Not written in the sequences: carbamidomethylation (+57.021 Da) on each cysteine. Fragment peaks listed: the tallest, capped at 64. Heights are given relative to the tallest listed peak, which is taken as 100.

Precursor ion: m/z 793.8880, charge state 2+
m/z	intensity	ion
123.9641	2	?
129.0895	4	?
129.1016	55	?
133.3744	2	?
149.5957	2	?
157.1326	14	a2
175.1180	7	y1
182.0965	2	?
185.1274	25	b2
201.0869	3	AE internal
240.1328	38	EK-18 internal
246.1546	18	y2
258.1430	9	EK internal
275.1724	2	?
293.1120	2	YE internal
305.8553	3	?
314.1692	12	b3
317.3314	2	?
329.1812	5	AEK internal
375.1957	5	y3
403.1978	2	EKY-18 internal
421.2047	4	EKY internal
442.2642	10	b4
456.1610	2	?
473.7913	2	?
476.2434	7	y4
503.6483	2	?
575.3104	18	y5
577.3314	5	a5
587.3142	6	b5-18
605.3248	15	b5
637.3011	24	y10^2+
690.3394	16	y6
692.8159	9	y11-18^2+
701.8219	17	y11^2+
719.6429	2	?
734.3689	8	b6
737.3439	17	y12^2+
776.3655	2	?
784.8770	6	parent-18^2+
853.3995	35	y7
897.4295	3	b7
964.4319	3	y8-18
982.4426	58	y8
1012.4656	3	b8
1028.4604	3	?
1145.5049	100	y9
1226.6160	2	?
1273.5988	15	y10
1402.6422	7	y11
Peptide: LAEKYEYDVTEAR, 0.99
PTMs: none | Molecular formula: C70H107N17O25 | Calculated mass: 1585.7624 Da | Mass error: -0.6 ppm | Explained intensity: 86% | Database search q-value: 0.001 | Source protein: Elongation factor 2 (eef-2, P29691) | Protein's organism: Caenorhabditis elegans | Measured neutral mass: 1585.761 Da | Specificity: one end was not made by the enzyme | Residues whose order the peaks leave open: none

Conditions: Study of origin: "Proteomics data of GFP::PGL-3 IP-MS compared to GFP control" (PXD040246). The biological material was derived from Caenorhabditis elegans. Experimental condition: material: embryos; treatment: heat stress (26 °C); extract: GFP-Trap immunoprecipitation. The digest was prepared with trypsin. The instrument was Orbitrap Exploris 480, and the fragmentation method was HCD.